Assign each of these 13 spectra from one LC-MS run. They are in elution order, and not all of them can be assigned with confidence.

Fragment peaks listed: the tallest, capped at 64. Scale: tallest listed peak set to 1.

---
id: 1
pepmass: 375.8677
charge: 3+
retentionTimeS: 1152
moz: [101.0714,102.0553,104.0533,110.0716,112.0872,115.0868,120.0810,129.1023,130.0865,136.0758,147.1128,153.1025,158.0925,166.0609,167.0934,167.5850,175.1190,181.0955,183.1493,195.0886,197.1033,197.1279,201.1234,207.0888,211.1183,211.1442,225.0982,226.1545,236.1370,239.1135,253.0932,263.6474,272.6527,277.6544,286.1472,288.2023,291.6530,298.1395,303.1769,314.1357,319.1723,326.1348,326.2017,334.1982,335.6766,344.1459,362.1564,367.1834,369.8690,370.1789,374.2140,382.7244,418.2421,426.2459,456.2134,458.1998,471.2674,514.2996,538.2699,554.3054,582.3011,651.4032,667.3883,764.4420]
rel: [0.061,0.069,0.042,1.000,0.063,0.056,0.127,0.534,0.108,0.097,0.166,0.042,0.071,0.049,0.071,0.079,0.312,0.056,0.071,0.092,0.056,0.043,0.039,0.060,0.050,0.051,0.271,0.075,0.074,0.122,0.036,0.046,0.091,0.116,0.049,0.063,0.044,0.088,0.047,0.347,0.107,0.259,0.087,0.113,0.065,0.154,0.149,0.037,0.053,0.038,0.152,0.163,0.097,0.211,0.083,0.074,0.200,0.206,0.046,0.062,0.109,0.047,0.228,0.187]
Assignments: imm. Q (101.0714) | imm. H (110.0716) | imm. R-NH3 (112.0872) | int(T[Dehydrated]P-CO) (153.1025) | y1-NH3 (158.0925) | y1 (175.1190) | int(T[Dehydrated]P) (181.0955) | int(PL-CO) (183.1493) | a2 (197.1033) | int(LT[Dehydrated]) (197.1279) | b2-H2O (207.0888) | int(PL) (211.1442) | b2 (225.0982) | y4 2+ (236.1370) | y5 2+ (277.6544) | y2-NH3 (286.1472) | y2 (303.1769) | y6 2+ (334.1982) | b3-H2O (344.1459) | b3 (362.1564) | precursor-H2O 3+ (369.8690) | y3 (374.2140) | y7 2+ (382.7244) | y4 (471.2674) | y5 (554.3054) | y6 (667.3883) | y7 (764.4420)
Peptide: HSHPLT[Dehydrated]PAQR (90%)
Calculated mass: 1124.5839 Da
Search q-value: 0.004
Protein: UDP-glucuronosyltransferase 3A2 (Ugt3a2, Q8JZZ0)
Position in protein: 445-454

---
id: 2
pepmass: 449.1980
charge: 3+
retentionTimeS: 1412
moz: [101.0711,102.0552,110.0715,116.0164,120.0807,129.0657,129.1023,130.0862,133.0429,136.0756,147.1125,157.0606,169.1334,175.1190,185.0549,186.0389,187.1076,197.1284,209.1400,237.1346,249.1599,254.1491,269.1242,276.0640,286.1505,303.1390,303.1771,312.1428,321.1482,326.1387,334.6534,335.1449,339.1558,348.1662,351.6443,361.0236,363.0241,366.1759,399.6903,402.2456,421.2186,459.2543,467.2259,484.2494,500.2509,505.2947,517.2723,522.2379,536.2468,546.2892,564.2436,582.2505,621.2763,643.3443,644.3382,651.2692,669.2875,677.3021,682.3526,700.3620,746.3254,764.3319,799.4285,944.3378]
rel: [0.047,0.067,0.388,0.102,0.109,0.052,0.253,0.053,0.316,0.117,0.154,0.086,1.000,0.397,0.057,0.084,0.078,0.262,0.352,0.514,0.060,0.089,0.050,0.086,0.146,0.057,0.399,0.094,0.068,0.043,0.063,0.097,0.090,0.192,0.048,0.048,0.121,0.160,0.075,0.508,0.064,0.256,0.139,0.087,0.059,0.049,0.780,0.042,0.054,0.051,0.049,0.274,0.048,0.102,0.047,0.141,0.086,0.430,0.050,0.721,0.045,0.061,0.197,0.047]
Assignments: imm. Q (101.0711) | imm. E (102.0552) | imm. H (110.0715) | imm. C(cam) (133.0429) | y1 (175.1190) | a2 (209.1400) | b2 (237.1346) | int(C[Carbamidomethyl]D) (276.0640) | y2-NH3 (286.1505) | y2 (303.1771) | b6-H2O 2+ (326.1387) | b6 2+ (335.1449) | y5 2+ (339.1558) | b3-H2O (348.1662) | b3 (366.1759) | y3 (402.2456) | b4 (467.2259) | y4-NH3 (500.2509) | y4 (517.2723) | b5-H2O (564.2436) | b5 (582.2505) | b6-H2O (651.2692) | b6 (669.2875) | y5 (677.3021) | y6-H2O (746.3254) | y6 (764.3319) | b8 (944.3378)
Peptide: HVETN[Deamidated]SC[Carbamidomethyl]DVQR (99%)
Calculated mass: 1344.5728 Da
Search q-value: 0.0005
Protein: Villin-1 (Vil1, Q62468)
Position in protein: 128-138

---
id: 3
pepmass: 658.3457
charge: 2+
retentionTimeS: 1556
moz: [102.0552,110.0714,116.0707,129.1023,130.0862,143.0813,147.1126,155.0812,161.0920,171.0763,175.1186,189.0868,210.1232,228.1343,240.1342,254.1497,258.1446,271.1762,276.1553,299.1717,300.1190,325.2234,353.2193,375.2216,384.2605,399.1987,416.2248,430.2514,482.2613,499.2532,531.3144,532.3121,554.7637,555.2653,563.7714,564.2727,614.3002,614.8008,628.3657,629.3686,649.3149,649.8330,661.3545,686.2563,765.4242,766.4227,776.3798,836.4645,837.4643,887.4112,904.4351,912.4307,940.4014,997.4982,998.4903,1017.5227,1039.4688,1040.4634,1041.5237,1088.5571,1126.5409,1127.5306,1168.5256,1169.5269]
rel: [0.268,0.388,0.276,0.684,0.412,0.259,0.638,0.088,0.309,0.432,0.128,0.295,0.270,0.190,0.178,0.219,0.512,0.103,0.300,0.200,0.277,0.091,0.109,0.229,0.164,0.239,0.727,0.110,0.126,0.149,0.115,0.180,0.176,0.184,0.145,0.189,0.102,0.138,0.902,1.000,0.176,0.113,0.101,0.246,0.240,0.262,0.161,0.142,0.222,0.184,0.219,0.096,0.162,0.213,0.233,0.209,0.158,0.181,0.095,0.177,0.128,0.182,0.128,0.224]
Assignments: imm. E (102.0552) | a1 (129.1023) | y1-NH3 (130.0862) | y1 (147.1126) | b2-H2O (210.1232) | b2 (228.1343) | y2-NH3 (258.1446) | a3 (271.1762) | b3 (299.1717) | y4 (532.3121) | precursor-NH3 2+ (649.8330) | y5 (661.3545) | y6 (776.3798) | y7-NH3 (887.4112) | y7 (904.4351) | y8 (1017.5227) | b9 (1041.5237) | y9 (1088.5571)
Peptide: K[Formyl]AALQDEKEQK (80%) or [Formyl]-KAALQDEKEQK (5%)
Protein: Cytochrome P450 4B1 (Cyp4b1, Q64462)
Position in protein: 265-275

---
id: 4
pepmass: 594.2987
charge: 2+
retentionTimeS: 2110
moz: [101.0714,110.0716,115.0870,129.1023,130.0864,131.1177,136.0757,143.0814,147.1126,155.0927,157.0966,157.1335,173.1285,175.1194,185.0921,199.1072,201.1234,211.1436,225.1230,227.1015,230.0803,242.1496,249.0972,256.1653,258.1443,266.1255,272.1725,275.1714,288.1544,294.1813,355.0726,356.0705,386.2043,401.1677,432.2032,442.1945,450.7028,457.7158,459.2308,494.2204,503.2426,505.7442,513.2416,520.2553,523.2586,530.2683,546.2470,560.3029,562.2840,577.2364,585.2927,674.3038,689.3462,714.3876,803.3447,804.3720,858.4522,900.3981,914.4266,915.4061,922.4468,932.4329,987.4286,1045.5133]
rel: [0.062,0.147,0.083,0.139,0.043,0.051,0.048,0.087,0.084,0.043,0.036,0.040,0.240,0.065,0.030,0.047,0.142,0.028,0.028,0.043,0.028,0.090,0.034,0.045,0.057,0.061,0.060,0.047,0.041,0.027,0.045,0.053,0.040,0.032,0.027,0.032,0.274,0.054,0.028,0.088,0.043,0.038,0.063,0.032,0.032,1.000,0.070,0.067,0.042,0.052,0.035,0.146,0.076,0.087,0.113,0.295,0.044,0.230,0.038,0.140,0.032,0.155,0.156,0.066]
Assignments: imm. Q (101.0714) | a2 (115.0870) | y1-H2O (129.1023) | y1-NH3 (130.0864) | b2 (143.0814) | y1 (147.1126) | b3 (256.1653) | y2-NH3 (258.1443) | y2 (275.1714) | y3-H2O (386.2043) | int(DEK[Formyl]) (401.1677) | y7-H2O 2+ (457.7158) | y8 2+ (523.2586) | y4 (560.3029) | precursor-H2O 2+ (585.2927) | y5 (689.3462) | y6 (804.3720) | y7-H2O (914.4266) | y7-NH3 (915.4061) | y7 (932.4329) | y8 (1045.5133)
Peptide: AALQDEK[Formyl]EQK (90%)
Calculated mass: 1186.5830 Da
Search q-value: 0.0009
Protein: Cytochrome P450 4B1 (Cyp4b1, Q64462)
Position in protein: 266-275

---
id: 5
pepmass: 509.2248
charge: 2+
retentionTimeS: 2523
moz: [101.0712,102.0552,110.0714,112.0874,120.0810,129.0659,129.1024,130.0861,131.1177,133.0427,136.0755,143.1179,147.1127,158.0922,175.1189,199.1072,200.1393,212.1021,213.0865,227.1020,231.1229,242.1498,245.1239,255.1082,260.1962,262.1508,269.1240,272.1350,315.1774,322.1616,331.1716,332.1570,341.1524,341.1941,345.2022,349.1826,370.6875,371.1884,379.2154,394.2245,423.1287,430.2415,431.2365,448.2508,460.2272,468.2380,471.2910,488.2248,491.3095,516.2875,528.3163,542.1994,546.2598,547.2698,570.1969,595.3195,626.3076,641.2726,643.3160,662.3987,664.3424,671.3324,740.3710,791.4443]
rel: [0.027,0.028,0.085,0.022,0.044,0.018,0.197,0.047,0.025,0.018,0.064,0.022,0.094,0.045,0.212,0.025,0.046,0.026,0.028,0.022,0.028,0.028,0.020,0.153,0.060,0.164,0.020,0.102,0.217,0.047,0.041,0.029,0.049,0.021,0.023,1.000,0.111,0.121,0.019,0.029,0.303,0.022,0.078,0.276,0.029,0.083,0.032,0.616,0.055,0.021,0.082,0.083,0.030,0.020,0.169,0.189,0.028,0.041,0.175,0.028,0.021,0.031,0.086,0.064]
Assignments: imm. R-NH3 (112.0874) | imm. F (120.0810) | y1-NH3 (158.0922) | y1 (175.1189) | y2-NH3 (245.1239) | b2-NH3 (255.1082) | y2 (262.1508) | b2 (272.1350) | y3-H2O (331.1716) | y3-NH3 (332.1570) | y3 (349.1826) | b3 (423.1287) | y4-H2O (430.2415) | y4 (448.2508) | a4 (542.1994) | b4 (570.1969) | y5 (595.3195)
Peptide: DRC[Trioxidation]FVSSR (90%)
Calculated mass: 1016.4345 Da
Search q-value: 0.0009
Protein: Amino acid transporter heavy chain SLC3A1 (Slc3a1, Q91WV7)
Position in protein: 664-671

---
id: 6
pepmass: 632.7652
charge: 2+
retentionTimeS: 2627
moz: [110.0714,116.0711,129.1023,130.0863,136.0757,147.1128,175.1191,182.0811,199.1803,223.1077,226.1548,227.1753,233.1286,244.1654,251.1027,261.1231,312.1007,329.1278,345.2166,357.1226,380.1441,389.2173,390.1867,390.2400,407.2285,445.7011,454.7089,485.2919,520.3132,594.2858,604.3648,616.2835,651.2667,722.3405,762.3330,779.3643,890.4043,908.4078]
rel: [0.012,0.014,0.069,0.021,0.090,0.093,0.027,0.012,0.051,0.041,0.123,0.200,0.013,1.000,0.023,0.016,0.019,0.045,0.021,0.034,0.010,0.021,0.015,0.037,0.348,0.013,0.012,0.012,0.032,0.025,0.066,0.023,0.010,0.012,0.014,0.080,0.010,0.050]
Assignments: y1-H2O (129.1023) | y1-NH3 (130.0863) | y1 (147.1128) | a3 (329.1278) | b3 (357.1226) | y6 2+ (390.1867) | y7-H2O 2+ (445.7011) | y7 2+ (454.7089) | y4 (594.2858) | y5 (722.3405) | y6-NH3 (762.3330) | y6 (779.3643) | y7-H2O (890.4043) | y7 (908.4078)
Peptide: C[Carbamidomethyl]N[Ammonia-loss]VEGQC[Carbamidomethyl]MRK (75%) or other (25%)

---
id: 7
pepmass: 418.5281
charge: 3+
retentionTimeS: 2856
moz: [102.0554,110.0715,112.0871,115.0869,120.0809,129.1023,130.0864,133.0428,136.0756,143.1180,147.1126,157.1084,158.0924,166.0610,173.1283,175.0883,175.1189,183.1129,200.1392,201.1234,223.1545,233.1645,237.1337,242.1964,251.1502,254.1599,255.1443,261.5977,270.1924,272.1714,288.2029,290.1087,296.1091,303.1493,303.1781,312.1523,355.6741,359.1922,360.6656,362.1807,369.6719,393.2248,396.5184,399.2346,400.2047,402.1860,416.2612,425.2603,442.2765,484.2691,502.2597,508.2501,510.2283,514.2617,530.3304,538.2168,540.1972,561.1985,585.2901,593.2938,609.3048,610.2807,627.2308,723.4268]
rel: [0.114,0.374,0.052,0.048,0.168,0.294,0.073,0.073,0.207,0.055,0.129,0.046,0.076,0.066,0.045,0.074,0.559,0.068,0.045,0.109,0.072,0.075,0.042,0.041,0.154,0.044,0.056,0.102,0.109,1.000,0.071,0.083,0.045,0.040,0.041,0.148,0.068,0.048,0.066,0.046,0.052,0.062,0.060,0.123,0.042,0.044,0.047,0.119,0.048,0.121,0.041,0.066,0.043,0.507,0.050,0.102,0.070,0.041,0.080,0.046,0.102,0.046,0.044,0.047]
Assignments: imm. E (102.0554) | imm. R-NH3 (112.0871) | y1-H2O (157.1084) | y1-NH3 (158.0924) | y1 (175.1189) | a2 (242.1964) | y2-H2O (254.1599) | y2-NH3 (255.1443) | y4-H2O 2+ (261.5977) | b2 (270.1924) | y2 (272.1714) | b3 (399.2346) | b4 (514.2617) | y4 (540.1972) | y5 (627.2308)
Peptide: RLEDISEDPR with an aluminium ion in place of three protons (+23.958 Da); the site is not settled (90%)
Protein: Sodium/glucose cotransporter 2 (Slc5a2, Q923I7)
Position in protein: 637-646

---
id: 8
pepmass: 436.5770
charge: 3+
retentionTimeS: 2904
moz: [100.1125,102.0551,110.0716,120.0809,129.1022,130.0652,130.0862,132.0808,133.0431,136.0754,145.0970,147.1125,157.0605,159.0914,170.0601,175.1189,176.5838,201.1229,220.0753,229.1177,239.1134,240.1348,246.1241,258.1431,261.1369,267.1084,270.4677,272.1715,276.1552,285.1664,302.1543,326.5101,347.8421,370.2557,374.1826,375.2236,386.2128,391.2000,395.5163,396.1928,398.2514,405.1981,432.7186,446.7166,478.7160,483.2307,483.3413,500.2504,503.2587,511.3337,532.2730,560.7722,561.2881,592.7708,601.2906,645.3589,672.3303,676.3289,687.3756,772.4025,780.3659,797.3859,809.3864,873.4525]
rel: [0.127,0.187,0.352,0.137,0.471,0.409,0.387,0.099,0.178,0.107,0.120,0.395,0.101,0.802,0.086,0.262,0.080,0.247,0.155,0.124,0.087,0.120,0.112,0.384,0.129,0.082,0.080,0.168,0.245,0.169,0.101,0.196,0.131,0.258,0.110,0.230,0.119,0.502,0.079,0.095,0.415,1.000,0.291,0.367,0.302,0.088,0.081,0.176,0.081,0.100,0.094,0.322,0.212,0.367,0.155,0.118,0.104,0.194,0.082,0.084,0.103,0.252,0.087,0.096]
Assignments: y1 (175.1189) | y2 (272.1715) | b2 (285.1664) | a3 (370.2557) | y3 (386.2128) | b3 (398.2514) | y4-NH3 (483.2307) | a4 (483.3413) | y4 (500.2504) | b4 (511.3337) | y7-NH3 (780.3659) | y7 (797.3859)
Peptide: RQIISN[Ammonia-loss]LNNPR (65%) or other (35%)

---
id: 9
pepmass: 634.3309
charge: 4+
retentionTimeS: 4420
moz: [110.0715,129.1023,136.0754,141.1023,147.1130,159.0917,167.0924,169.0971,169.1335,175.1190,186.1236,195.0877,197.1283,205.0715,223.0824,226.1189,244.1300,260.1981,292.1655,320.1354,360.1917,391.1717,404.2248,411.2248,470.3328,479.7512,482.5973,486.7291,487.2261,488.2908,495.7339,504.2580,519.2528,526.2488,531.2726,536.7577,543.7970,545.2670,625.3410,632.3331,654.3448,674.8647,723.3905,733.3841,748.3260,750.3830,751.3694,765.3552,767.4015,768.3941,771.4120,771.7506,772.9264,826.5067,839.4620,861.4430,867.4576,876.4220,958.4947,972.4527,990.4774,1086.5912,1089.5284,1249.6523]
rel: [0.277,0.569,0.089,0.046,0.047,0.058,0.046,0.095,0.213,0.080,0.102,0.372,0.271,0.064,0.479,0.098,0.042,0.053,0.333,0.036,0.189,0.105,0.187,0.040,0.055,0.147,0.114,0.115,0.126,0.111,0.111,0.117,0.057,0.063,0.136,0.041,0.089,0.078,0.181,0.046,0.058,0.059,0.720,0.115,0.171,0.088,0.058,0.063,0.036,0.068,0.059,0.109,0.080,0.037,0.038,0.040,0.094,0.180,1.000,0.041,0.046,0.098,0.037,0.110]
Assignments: imm. H (110.0715) | imm. Y (136.0754) | int(PA-CO) (141.1023) | int(PA) (169.0971) | int(VP-CO) (169.1335) | y1 (175.1190) | a2 (195.0877) | int(VP) (197.1283) | b2-H2O (205.0715) | b2 (223.0824) | int(PQ) (226.1189) | int(DK) (244.1300) | int(YK) (292.1655) | b3 (320.1354) | int(PVY) (360.1917) | b4 (391.1717) | y3 (404.2248) | int(PALE) (411.2248) | y8 2+ (479.7512) | y12 3+ (482.5973) | b9-H2O 2+ (486.7291) | b9-NH3 2+ (487.2261) | b9 2+ (495.7339) | b5 (504.2580) | y4 (519.2528) | int(PALED) (526.2488) | b10-NH3 2+ (536.7577) | y9 2+ (543.7970) | b10 2+ (545.2670) | y5 (632.3331) | int(PALEDK) (654.3448) | y11 2+ (674.8647) | y12 2+ (723.3905) | y6 (733.3841) | b7 (748.3260) | y20 3+ (771.4120) | y20 3+ isotope (771.7506) | y13 2+ (772.9264) | y7 (861.4430) | b8 (876.4220) | y8 (958.4947) | b9-H2O (972.4527) | y9 (1086.5912) | b10 (1089.5284) | y10 (1249.6523)
Peptide: [Formyl]-GHPALEDKNVPVYKPQTLDTQR (85%) or other (15%)
Calculated mass: 2533.2925 Da
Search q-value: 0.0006
Protein: Choline dehydrogenase, mitochondrial (Chdh, Q8BJ64)
Position in protein: 575-596

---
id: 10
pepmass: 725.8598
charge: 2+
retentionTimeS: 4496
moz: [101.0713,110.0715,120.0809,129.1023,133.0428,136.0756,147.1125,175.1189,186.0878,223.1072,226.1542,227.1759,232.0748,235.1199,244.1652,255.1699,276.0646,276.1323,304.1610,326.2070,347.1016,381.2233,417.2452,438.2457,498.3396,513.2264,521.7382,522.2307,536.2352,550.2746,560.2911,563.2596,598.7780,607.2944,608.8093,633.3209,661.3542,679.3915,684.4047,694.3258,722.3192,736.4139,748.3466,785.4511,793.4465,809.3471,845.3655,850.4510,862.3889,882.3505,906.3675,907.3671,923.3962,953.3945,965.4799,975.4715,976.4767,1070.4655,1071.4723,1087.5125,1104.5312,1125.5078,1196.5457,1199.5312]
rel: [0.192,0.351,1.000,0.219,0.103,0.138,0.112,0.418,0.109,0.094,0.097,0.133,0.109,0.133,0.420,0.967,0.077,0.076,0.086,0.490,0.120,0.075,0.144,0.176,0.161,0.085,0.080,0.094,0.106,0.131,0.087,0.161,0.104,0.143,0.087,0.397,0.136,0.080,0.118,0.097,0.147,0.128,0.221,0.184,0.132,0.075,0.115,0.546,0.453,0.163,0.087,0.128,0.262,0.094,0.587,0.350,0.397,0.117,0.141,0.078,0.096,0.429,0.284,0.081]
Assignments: imm. H (110.0715) | y1-H2O (129.1023) | imm. C(cam) (133.0428) | y1 (147.1125) | int(GGA) (186.0878) | y2-H2O (226.1542) | a2 (227.1759) | y2 (244.1652) | b2 (255.1699) | b3 (326.2070) | int(AC[Carbamidomethyl]D) (347.1016) | y3 (381.2233) | y4 (438.2457) | y12 2+ (563.2596) | y13 2+ (598.7780) | y7 (679.3915) | y8 (736.4139) | y10 (850.4510) | y11 (965.4799) | y12 (1125.5078) | y13 (1196.5457)
Peptide: [Formyl]-IIAC[Carbamidomethyl]DGGGGALGHPK (85%) or other (15%)
Calculated mass: 1449.7034 Da
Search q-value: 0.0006
Protein: NADH dehydrogenase [ubiquinone] iron-sulfur protein 6, mitochondrial (Ndufs6, P52503)
Position in protein: 76-90

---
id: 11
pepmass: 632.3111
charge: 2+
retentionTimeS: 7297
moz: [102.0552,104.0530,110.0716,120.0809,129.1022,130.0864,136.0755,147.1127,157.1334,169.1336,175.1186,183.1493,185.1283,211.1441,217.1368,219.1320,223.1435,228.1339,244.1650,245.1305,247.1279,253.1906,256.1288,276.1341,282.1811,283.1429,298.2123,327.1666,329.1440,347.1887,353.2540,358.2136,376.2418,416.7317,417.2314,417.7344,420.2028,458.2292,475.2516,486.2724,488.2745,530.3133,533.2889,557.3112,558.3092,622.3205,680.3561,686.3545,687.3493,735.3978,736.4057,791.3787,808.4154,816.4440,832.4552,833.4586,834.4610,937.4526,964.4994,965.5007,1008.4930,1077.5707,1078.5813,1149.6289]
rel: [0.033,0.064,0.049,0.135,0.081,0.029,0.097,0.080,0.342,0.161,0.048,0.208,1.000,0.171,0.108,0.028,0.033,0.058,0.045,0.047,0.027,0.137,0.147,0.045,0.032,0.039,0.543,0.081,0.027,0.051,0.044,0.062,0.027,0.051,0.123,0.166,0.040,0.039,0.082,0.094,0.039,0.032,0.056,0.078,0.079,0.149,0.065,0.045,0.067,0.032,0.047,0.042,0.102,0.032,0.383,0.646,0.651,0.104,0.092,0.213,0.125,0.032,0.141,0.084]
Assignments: imm. E (102.0552) | imm. M (104.0530) | imm. F (120.0809) | y1 (175.1186) | a2 (228.1339) | b2 (256.1288) | b3 (327.1666) | y3 (420.2028) | y4 (533.2889) | y5 (680.3561) | y6 (808.4154) | y7 (937.4526) | y8 (1008.4930)
Peptide: [Formyl]-QVAEQFLNMR (40%) or other (60%)

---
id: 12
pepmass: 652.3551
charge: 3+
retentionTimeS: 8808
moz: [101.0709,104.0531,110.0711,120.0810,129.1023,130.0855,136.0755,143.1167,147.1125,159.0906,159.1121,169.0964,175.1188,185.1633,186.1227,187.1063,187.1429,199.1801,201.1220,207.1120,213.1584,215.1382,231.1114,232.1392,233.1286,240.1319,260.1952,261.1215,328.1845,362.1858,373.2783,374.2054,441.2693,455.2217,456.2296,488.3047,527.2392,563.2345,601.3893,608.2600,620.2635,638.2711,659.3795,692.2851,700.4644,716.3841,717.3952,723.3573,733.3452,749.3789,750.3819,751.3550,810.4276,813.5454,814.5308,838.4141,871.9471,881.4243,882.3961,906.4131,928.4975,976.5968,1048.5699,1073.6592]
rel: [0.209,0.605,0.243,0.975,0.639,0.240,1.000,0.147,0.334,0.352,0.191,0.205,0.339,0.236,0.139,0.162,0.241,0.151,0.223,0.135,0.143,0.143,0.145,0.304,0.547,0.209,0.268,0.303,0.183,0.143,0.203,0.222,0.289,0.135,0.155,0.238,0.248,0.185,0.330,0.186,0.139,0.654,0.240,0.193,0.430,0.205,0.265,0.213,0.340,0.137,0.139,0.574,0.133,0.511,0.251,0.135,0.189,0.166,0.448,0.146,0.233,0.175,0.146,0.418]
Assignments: imm. Q (101.0709) | imm. M (104.0531) | y1-H2O (129.1023) | y1-NH3 (130.0855) | imm. Y (136.0755) | y1 (147.1125) | a2 (159.1121) | b2-H2O (169.0964) | int(LV-CO) (185.1633) | b2 (187.1063) | y3 2+ (187.1429) | int(LV) (213.1584) | int(PY-CO) (233.1286) | b3-H2O (240.1319) | y2 (260.1952) | int(PY) (261.1215) | int(VLD) (328.1845) | y3 (373.2783) | int(PYL) (374.2054) | int(LVLD) (441.2693) | y4 (488.3047) | y5 (601.3893) | b6-H2O (620.2635) | b6 (638.2711) | y6 (700.4644) | a7 (723.3573) | b7-H2O (733.3452) | b7 (751.3550) | y7 (813.5454) | b8 (882.3961) | y16 2+ (928.4975) | y8 (976.5968) | y9 (1073.6592)
Peptide: VSAIDQLMPYLVLDILK and an aluminium ion in place of three protons (+23.958 Da), position not fixed by the fragments (90%)
Protein: Sodium-coupled monocarboxylate transporter 1 (Slc5a8, Q8BYF6)
Position in protein: 316-332

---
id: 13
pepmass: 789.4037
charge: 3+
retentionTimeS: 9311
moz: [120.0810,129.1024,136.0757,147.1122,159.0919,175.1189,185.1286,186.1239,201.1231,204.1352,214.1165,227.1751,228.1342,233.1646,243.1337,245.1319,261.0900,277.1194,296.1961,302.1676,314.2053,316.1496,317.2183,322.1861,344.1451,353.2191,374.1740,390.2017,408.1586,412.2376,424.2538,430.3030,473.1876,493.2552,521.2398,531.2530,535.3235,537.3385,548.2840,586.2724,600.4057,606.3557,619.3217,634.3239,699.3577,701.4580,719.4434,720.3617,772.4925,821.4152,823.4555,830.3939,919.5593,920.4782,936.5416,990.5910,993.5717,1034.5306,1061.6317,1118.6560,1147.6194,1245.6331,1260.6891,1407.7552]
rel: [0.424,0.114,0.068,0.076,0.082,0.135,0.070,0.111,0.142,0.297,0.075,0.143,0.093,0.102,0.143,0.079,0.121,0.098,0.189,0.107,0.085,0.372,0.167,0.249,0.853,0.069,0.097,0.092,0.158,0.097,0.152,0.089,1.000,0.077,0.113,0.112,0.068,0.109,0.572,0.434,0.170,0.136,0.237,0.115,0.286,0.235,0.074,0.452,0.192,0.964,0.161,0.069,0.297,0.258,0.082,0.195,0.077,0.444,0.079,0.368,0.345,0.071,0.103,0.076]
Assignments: imm. F (120.0810) | y1 (175.1189) | int(NV-CO) (186.1239) | int(VT) (201.1231) | int(NV) (214.1165) | int(IL) (227.1751) | int(LN) (228.1342) | int(IE) (243.1337) | int(LM) (245.1319) | int(ME) (261.0900) | int(EF) (277.1194) | a3 (316.1496) | y2 (322.1861) | b3 (344.1451) | int(LME) (374.1740) | int(EFL) (390.2017) | int(MEF) (408.1586) | b4 (473.1876) | int(LMEF) (521.2398) | y4-NH3 (531.2530) | y4 (548.2840) | b5 (586.2724) | y5 (619.3217) | b6 (699.3577) | y6 (720.3617) | y7 (821.4152) | b7 (830.3939) | y8 (920.4782) | y9 (1034.5306) | y10 (1147.6194) | y11 (1260.6891) | y12 (1407.7552)
Peptide: [Formyl]-SDIEILMEFLLNVTTAPEFR (90%)
Calculated mass: 2365.1875 Da
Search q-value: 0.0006
Protein: Cytochrome b-c1 complex subunit 2, mitochondrial (Uqcrc2, Q9DB77)
Position in protein: 128-147

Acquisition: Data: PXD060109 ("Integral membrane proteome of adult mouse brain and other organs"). Biological source: Mus musculus. The sample: genotype: wild type; material: kidney; extract: integral membrane fraction (carbonate-extracted); time: adult. Protease for the digest: trypsin.